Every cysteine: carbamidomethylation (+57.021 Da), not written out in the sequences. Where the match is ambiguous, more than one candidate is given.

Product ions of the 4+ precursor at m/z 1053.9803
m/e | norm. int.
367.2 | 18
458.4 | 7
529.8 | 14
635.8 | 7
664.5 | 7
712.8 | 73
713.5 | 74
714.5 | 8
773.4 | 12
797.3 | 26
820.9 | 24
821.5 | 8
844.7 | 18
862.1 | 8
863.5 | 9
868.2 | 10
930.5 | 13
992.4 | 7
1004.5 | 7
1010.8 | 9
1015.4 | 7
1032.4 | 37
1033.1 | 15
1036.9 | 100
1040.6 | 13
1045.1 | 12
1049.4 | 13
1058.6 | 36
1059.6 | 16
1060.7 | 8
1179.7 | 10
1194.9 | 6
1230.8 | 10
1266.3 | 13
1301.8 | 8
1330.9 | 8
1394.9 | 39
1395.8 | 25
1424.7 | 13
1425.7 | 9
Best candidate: RVDIDEFDEN[Deamidated]KFVDEHEEAAAAAGEPGPDPCEVDGLLR, probability 0.35; RVDIDEFDENKFVDEHEEAAAAAGEPGPDPCEVDGLLR picked at isotope +1, probability 0.15; other, probability 0.50
Measured neutral mass: 4211.892 Da
Peak labels, assuming the first:
712.8 y(13)^2
1394.9 b(25)^2
1032.4 y(29)^3
1058.6 y(9)
1059.6 y(9)+i
529.8 y(9)^2
930.5 b(25)^3
1424.7 y(13)
1040.6 y(9)-H2O
1425.7 y(13)+i
1330.9 b(24)^2
635.8 y(11)^2
458.4 y(4)
664.5 y(12)^2

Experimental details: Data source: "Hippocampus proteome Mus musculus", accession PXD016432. The sample was sourced from Mus musculus. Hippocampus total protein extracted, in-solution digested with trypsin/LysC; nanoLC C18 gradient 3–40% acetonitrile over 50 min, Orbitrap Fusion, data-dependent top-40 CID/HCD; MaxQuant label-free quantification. Digestion: trypsin. Recorded with HCD fragmentation (instrument: Orbitrap Fusion ETD). Low-resolution MS/MS; allow 0.5 m/z on fragment masses.